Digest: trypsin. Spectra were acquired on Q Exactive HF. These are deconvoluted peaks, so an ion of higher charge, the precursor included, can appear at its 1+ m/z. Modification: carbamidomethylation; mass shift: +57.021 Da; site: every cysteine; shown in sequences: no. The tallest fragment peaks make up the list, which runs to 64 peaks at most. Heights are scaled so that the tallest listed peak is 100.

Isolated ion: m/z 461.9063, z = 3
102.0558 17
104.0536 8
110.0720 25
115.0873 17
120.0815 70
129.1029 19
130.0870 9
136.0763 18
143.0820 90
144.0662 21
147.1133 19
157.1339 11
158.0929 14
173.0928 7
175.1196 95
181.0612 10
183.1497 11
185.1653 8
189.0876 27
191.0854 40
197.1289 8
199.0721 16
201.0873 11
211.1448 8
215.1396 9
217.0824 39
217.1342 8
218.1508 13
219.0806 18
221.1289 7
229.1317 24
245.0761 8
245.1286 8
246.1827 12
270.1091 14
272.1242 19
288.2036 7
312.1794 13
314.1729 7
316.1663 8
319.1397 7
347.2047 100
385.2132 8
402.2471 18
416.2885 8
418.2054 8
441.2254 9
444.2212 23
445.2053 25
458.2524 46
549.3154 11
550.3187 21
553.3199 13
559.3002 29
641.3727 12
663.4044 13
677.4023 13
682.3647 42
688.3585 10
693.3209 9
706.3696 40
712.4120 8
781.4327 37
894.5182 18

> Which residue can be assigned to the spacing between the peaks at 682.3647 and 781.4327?
The two peaks differ by 99.0680; this matches valine (V), residue mass 99.0684.

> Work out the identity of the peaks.
  175.1196 y1
  312.1794 y2
  553.3199 y4
  682.3647 y5
  781.4327 y6
  894.5182 y7
  219.0806 b2
  158.0929 y1-NH3
  191.0854 a2
  272.1242 int(AAE)
  314.1729 int(AEL)
  102.0558 Imm-E
  104.0536 Imm-M
  110.0720 Imm-H

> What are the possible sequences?
SMAAELVEQIHR - 99%